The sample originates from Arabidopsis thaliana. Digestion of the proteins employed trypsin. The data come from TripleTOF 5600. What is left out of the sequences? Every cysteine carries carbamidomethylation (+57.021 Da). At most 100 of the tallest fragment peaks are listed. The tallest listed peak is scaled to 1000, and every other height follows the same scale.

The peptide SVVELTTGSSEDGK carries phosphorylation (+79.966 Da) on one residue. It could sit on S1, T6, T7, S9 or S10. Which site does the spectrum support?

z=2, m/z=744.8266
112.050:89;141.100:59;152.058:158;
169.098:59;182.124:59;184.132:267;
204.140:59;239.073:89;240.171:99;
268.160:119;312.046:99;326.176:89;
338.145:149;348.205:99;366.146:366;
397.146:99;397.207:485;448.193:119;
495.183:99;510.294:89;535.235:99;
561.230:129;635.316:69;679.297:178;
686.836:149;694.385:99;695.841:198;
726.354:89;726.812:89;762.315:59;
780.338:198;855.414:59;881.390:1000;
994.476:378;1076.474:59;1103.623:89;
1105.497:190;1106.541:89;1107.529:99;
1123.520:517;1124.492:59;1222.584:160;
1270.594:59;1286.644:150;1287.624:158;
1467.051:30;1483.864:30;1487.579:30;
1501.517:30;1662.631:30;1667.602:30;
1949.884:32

The modification must be on S1, not on T6, to fit y9 at 881.390, y10 at 994.476 and y11 at 1123.520. Looking at y9 at 881.390, y10 at 994.476 and y11 at 1123.520, the match is with S1, not with T7. The signal assigned to y9 at 881.390, y10 at 994.476 and y11 at 1123.520 is compatible with S1 and not with S9. The modified residue is S1: S(ph)VVELTTGSSEDGK.

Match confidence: high
Matched peaks: 169.098 b2-98, 338.145 a3, 366.146 b3, 397.207 b4-98, 495.183 b4, 510.294 b5-98, 535.235 y5, 679.297 y7, 695.841 precursor-98^2, 762.315 y8-18, 780.338 y8, 881.390 y9, 994.476 y10, 1105.497 y11-18, 1123.520 y11, 1222.584 y12